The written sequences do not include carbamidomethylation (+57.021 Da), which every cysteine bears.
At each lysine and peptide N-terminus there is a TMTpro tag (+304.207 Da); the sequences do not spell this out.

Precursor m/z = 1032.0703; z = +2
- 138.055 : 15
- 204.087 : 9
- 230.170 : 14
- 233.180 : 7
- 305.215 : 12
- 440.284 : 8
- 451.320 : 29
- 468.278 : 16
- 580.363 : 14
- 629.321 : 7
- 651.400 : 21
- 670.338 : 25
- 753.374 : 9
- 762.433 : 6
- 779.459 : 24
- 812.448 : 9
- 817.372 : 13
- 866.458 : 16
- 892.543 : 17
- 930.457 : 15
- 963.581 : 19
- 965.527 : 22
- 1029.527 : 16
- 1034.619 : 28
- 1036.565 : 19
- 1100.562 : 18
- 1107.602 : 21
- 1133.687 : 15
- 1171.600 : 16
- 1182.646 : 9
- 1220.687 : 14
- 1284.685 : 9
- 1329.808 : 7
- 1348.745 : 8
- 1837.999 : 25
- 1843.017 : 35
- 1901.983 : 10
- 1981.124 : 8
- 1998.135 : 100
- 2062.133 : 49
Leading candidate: YSDM(ox)IVAAIQAEK (firm, 99%)
Modifications: oxidation on M4
Cleavages seen: 11 of 12
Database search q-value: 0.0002
Protein: Histone H1.0 (H1-0, P43278)
Residues: 28-40
Taxon: Rattus norvegicus
Peak identities:
* 305.22 = tag ion
* 440.28 = a1
* 451.32 = y1
* 468.28 = b1
* 580.36 = y2
* 651.40 = y3
* 670.34 = b3
* 753.37 = b4-CH4SO
* 762.43 = y4-NH3
* 779.46 = y4
* 817.37 = b4
* 866.46 = b5-CH4SO
* 892.54 = y5
* 930.46 = b5
* 963.58 = y6
* 965.53 = b6-CH4SO
* 1029.53 = b6
* 1034.62 = y7
* 1036.57 = b7-CH4SO
* 1100.56 = b7
* 1107.60 = b8-CH4SO
* 1133.69 = y8
* 1171.60 = b8
* 1220.69 = b9-CH4SO
* 1284.69 = b9
* 1329.81 = y10-CH4SO
* 1348.75 = b10-CH4SO

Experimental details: The sample was obtained from Rattus norvegicus. Recorded for this sample: material: hippocampus; time: young adult (8 weeks old at start); tmt mix: ethanol gavage and water gavage rats; fraction: 3. The enzyme used for digestion was trypsin. Mass spectrometer: Q Exactive HF.